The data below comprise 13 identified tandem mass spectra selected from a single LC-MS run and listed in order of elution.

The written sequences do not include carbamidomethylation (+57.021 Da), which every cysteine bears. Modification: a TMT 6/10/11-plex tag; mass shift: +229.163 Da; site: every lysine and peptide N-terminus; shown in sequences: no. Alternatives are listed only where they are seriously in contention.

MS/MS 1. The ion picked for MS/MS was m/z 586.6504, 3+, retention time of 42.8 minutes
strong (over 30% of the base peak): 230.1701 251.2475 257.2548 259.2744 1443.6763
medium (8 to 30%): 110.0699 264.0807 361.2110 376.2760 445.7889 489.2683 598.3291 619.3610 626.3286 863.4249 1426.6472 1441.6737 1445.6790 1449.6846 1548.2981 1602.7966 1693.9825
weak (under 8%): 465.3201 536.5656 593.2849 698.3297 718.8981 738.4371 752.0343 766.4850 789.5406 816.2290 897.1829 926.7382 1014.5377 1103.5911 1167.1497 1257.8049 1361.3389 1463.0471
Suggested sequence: MQHLRDENEK
Match confidence: 99%
Protein match: Tropomyosin (MGAL_10B038529, A0A8B6F9E9); Order taken from the database: L4-R5, D6-E7, N8-E9
Assignments: [(376.2760, "y1 +K"), (619.3610, "y3 +NE"), (863.4249, "y5 +DE"), (361.2110, "b1 +M"), (489.2683, "b2 +Q"), (626.3286, "b3 +H"), (598.3291, "a3"), (110.0699, "imm. H"), (230.1701, "cleaved tag")]

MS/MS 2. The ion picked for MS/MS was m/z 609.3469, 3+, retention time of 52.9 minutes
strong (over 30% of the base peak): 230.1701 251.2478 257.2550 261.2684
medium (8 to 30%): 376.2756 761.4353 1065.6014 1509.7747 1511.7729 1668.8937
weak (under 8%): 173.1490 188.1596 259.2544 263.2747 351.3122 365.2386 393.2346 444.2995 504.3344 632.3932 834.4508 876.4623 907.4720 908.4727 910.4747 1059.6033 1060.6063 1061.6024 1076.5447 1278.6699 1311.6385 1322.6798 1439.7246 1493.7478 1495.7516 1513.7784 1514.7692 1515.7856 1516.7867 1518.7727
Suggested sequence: YKAEDEQQK
Match confidence: 90%
Protein match: Heat shock 70kDa protein 1/8 (MGAL_10B072421, A0A8B6E734); Order taken from the database: A3-E4
Assignments: [(376.2756, "y1 +K"), (504.3344, "y2 +Q"), (632.3932, "y3 +Q"), (761.4353, "y4 +E"), (876.4623, "y5 +D"), (1076.5447, "y7 +AE"), (393.2346, "b1 +Y"), (1065.6014, "b5"), (365.2386, "a1"), (230.1701, "cleaved tag")]

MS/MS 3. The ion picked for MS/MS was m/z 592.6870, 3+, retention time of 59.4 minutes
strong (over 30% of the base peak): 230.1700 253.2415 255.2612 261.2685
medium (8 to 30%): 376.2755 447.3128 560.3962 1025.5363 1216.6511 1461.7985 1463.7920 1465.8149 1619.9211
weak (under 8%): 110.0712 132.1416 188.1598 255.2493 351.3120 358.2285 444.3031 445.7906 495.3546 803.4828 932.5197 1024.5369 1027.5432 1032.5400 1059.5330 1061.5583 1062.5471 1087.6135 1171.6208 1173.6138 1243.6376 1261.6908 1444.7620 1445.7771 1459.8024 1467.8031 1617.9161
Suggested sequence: QKEENEIAK
Match confidence: 90%
Protein match: Dynein intermediate chain 1, axonemal (MGAL_10B006669, A0A8B6GJK9); Order taken from the database: none
Assignments: [(376.2755, "y1 +K"), (447.3128, "y2 +A"), (560.3962, "y3 +I"), (803.4828, "y5 +NE"), (932.5197, "y6 +E"), (1061.5583, "y7 +E"), (358.2285, "b1 +Q"), (1087.6135, "b5"), (1216.6511, "b6 +E"), (230.1700, "cleaved tag")]

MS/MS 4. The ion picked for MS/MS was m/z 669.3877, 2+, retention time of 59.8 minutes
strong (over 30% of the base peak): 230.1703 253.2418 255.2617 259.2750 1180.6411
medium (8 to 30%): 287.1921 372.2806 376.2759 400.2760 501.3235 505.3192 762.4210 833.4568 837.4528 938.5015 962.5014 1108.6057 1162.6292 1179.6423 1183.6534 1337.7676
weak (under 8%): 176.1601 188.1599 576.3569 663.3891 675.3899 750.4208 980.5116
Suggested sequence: GLTSSSAEK
Match confidence: 99%
Protein match: Uncharacterized protein (MGAL_10B031804, A0A8B6GH04); Order taken from the database: none
Assignments: [(376.2759, "y1 +K"), (505.3192, "y2 +E"), (576.3569, "y3 +A"), (663.3891, "y4 +S"), (750.4208, "y5 +S"), (837.4528, "y6 +S"), (938.5015, "y7 +T"), (287.1921, "b1 +G"), (400.2760, "b2 +L"), (501.3235, "b3 +T"), (675.3899, "b5 +SS"), (762.4210, "b6 +S"), (833.4568, "b7 +A"), (962.5014, "b8 +E"), (372.2806, "a2"), (1337.7676, "parent"), (230.1703, "cleaved tag")]

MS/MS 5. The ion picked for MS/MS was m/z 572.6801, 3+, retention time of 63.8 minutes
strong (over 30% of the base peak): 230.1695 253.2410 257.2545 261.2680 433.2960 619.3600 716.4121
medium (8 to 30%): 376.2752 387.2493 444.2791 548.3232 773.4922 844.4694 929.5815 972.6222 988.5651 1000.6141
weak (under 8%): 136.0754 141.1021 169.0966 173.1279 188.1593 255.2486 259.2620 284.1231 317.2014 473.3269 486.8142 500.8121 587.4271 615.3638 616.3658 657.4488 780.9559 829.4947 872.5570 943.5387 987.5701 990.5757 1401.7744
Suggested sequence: KADVGAPADGK
Match confidence: 99%
Protein match: Small subunit ribosomal protein S10e (MGAL_10B009147, A0A8B6F519); Order taken from the database: A2-D3
Assignments: [(376.2752, "y1 +K"), (433.2960, "y2 +G"), (548.3232, "y3 +D"), (619.3600, "y4 +A"), (716.4121, "y5 +P"), (844.4694, "y7 +GA"), (943.5387, "y8 +V"), (587.4271, "b1 +K"), (773.4922, "b3 +AD"), (387.2493, "b3 2+"), (872.5570, "b4 +V"), (929.5815, "b5 +G"), (1000.6141, "b6 +A"), (500.8121, "b6 2+"), (972.6222, "a6"), (284.1231, "internal-PAD"), (230.1695, "cleaved tag")]

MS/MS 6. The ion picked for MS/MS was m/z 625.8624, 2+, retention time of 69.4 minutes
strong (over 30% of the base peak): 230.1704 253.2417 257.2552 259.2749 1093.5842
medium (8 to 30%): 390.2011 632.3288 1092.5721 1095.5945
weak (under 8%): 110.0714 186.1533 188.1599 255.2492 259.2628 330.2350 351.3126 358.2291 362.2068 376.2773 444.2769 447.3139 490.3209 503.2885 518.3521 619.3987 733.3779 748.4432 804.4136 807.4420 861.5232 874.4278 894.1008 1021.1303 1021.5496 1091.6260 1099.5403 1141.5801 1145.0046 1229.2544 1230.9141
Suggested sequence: CLETAAK
Match confidence: 90%
Protein match: Intraflagellar transport protein 172 (MGAL_10B000376, A0A8B6GRL5); Order taken from the database: none
Assignments: [(376.2773, "y1 +K"), (447.3139, "y2 +A"), (518.3521, "y3 +A"), (619.3987, "y4 +T"), (748.4432, "y5 +E"), (861.5232, "y6 +L"), (390.2011, "b1 +C"), (503.2885, "b2 +L"), (632.3288, "b3 +E"), (733.3779, "b4 +T"), (804.4136, "b5 +A"), (362.2068, "a1"), (230.1704, "cleaved tag")]

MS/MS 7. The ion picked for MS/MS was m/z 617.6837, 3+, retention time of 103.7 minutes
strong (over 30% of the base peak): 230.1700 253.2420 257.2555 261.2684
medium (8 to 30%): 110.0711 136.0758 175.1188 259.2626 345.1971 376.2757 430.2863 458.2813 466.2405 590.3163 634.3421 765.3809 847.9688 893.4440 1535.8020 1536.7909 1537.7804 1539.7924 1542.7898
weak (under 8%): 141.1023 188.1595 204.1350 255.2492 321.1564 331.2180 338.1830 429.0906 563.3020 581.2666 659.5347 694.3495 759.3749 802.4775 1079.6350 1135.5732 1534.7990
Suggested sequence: EKLEAQLDQYR
Match confidence: 90%
Order taken from the database: E1-K2, L3-E4, A5-Q6
Assignments: [(175.1188, "y1 +R"), (338.1830, "y2 +Y"), (466.2405, "y3 +Q"), (581.2666, "y4 +D"), (694.3495, "y5 +L"), (893.4440, "y7 +AQ"), (1135.5732, "y9 +LE"), (321.1564, "y2-NH3"), (331.2180, "a1"), (136.0758, "imm. Y"), (230.1700, "cleaved tag")]

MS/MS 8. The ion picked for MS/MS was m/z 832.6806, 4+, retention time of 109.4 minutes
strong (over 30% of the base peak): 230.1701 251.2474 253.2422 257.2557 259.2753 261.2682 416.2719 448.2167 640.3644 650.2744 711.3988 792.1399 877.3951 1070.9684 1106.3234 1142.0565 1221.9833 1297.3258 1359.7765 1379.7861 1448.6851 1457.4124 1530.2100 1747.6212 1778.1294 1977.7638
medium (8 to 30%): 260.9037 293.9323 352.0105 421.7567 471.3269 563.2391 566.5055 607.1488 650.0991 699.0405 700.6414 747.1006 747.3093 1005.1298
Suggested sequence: VSHSAVVNGQADKEPSLCINLSDEGSR
Match confidence: 90%
Protein match: Microtubule-associated protein 1 (MGAL_10B001951, A0A8B6FCP0); Order taken from the database: V1-S2, H3-S4, V6-I19, N20-L21, E24-R27
Assignments: [(448.2167, "y4"), (563.2391, "y5 +D"), (650.2744, "y6 +S"), (877.3951, "y8 +NL"), (416.2719, "b2 +VS"), (640.3644, "b4 +HS"), (711.3988, "b5 +A"), (230.1701, "cleaved tag")]

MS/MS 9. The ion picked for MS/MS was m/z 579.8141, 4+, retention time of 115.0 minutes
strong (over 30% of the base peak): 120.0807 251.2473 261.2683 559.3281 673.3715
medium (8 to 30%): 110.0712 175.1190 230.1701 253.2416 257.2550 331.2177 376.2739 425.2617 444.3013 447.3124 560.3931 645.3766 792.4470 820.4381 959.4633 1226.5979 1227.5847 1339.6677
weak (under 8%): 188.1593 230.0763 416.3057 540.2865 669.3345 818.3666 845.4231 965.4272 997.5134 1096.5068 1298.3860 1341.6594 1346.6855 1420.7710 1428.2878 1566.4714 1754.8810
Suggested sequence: TLDNFLNDKQEDHLR
Match confidence: 99%
Protein match: Protein kinase domain-containing protein (MGAL_10B061119, A0A8B6EB92); Order taken from the database: L6-Q10, H13-L14
Assignments: [(175.1190, "y1 +R"), (425.2617, "y3 +HL"), (540.2865, "y4 +D"), (669.3345, "y5 +E"), (331.2177, "b1 +T"), (444.3013, "b2 +L"), (559.3281, "b3 +D"), (673.3715, "b4 +N"), (820.4381, "b5 +F"), (416.3057, "a2"), (645.3766, "a4"), (792.4470, "a5"), (230.0763, "internal-DN"), (110.0712, "imm. H"), (120.0807, "imm. F"), (230.1701, "cleaved tag")]

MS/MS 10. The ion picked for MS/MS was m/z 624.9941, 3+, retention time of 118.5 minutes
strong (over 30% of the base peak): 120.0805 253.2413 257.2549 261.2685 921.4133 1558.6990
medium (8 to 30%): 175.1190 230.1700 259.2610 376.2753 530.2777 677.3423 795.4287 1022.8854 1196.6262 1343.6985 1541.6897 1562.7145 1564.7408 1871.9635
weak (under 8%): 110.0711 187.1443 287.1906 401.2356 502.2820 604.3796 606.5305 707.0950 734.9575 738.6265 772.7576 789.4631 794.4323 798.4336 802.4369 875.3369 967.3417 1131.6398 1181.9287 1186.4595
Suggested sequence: GNEFEDFCLKR
Match confidence: 99%
Protein match: RNA helicase (MGAL_10B063379, A0A126Q9D7); Order taken from the database: E5-D6, F7-K10
Assignments: [(175.1190, "y1 +R"), (1196.6262, "y7"), (1343.6985, "y8 +F"), (287.1906, "b1 +G"), (401.2356, "b2 +N"), (530.2777, "b3 +E"), (677.3423, "b4 +F"), (921.4133, "b6 +ED"), (502.2820, "a3"), (120.0805, "imm. F"), (230.1700, "cleaved tag")]

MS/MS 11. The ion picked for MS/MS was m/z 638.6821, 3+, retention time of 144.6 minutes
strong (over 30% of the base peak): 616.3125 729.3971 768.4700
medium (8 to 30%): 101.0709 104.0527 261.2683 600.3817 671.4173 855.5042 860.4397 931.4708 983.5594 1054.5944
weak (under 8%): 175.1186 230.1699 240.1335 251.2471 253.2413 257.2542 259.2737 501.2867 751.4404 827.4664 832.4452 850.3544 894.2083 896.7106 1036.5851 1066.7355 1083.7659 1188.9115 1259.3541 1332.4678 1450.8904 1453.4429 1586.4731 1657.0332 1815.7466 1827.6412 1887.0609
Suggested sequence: EAADIMAQSPAAIQLR
Match confidence: 99%
Order taken from the database: E1-A3, A12-L15
Assignments: [(175.1186, "y1 +R"), (600.3817, "y5"), (671.4173, "y6 +A"), (768.4700, "y7 +P"), (855.5042, "y8 +S"), (983.5594, "y9 +Q"), (1054.5944, "y10 +A"), (501.2867, "b3 +EAA"), (616.3125, "b4 +D"), (729.3971, "b5 +I"), (860.4397, "b6 +M"), (931.4708, "b7 +A"), (751.4404, "y7-NH3"), (1036.5851, "y10-H2O"), (832.4452, "a6"), (240.1335, "internal-PAA"), (101.0709, "imm. Q"), (104.0527, "imm. M"), (230.1699, "cleaved tag")]

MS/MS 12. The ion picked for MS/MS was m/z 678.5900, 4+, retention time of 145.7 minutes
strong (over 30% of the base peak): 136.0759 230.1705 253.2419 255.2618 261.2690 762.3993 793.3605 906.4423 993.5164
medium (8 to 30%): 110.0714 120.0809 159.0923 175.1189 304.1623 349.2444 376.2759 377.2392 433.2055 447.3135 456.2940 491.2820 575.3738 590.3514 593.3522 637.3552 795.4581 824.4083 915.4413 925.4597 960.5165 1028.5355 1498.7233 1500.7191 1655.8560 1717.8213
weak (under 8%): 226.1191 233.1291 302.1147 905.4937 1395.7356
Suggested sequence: TTMDDLPQPTGSWQEGYQAK
Match confidence: 90%
Protein match: Deltamethrin resistance protein prag01 domain-containing protein (MGAL_10B012472, A0A8B6CSF1); Order taken from the database: T1-D5, P7-E15, G16-Y17
Assignments: [(376.2759, "y1 +K"), (447.3135, "y2 +A"), (575.3738, "y3 +Q"), (795.4581, "y5 +GY"), (793.3605, "b5"), (906.4423, "b6 +L"), (136.0759, "imm. Y"), (159.0923, "imm. W"), (230.1705, "cleaved tag")]

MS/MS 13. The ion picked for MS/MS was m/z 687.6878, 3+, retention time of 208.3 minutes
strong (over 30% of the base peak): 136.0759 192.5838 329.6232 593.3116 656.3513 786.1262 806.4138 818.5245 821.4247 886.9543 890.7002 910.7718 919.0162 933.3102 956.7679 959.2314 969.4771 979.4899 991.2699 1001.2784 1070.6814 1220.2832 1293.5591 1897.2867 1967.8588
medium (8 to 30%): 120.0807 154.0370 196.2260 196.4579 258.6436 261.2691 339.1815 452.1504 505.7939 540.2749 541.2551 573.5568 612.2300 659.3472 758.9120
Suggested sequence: ESFLDSALYFEQGLGR
Match confidence: 90%
Protein match: Domain of unknown function with conserved HDNR motif domain-containing protein (MGAL_10B056787, A0A8B6DWI9); Order taken from the database: E1-F3, L4-D5, S6-A7, E11-R16
Assignments: [(659.3472, "y6"), (806.4138, "y7 +F"), (969.4771, "y8 +Y"), (593.3116, "b3 +ESF"), (821.4247, "b5 +LD"), (979.4899, "b7 +SA"), (120.0807, "imm. F"), (136.0759, "imm. Y")]

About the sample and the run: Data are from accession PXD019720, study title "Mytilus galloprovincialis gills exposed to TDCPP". The specimen is from Mytilus galloprovincialis. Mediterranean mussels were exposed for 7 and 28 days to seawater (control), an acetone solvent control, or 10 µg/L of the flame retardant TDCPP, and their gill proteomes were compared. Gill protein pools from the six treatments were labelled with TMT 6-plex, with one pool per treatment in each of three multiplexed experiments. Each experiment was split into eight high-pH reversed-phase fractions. The sample: run type: fraction series; material: gills; mixed conditions: control, solvent control (acetone) and TDCPP 10 µg/L at 7 and 28 days; extract: high pH reversed-phase peptide fraction; fraction: fraction 4. Protease: trypsin. Instrument for these spectra: LTQ Orbitrap Elite.